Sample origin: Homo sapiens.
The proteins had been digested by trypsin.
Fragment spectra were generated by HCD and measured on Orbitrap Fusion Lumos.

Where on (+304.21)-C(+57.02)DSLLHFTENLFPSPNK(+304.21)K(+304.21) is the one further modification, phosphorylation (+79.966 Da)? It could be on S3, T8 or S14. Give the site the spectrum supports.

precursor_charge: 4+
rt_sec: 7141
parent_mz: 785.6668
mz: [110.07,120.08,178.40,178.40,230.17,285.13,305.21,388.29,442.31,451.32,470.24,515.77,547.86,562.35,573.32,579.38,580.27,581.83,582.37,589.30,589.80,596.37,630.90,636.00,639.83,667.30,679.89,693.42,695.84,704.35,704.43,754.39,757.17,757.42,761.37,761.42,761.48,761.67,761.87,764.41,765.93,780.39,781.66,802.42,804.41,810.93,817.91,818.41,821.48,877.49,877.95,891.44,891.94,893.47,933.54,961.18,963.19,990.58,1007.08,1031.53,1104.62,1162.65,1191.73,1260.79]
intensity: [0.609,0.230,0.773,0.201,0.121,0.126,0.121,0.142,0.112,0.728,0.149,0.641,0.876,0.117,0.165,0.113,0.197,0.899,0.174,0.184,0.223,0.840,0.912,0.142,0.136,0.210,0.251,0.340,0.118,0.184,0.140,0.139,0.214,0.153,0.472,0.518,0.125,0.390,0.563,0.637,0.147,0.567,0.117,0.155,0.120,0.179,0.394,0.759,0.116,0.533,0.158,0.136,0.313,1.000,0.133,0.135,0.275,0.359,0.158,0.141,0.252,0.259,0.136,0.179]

y6^2+ at 679.89, b10^2+ at 761.37 and b11^2+ at 817.91 can be matched with the modification on S14, but not with it on T8. Checked against b6^2+ at 515.77, b4 at 780.39 and b5 at 893.47: S14 fits, no fit for S3. The answer is S14, corresponding to (+304.21)-C(+57.02)DSLLHFTENLFPS(+79.97)PNK(+304.21)K(+304.21).

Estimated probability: 0.99
Annotation: 451.32 = y1 | 442.31 = y2^2+ | 547.86 = y4^2+ | 679.89 = y6^2+ | 580.27 = b2 | 667.30 = b3 | 780.39 = b4 | 893.47 = b5 | 515.77 = b6^2+ | 589.30 = b7^2+ | 639.83 = b8^2+ | 704.35 = b9^2+ | 761.37 = b10^2+ | 817.91 = b11^2+ | 891.44 = b12^2+ | 582.37 = y5-98^2+ | 1260.79 = y6-98 | 630.90 = y6-98^2+ | 704.43 = y7-98^2+ | 285.13 = HF internal | 110.07 = imm H | 120.08 = imm F | 305.21 = intact tag | 589.80 = b7^2+ isotope | 818.41 = b11^2+ isotope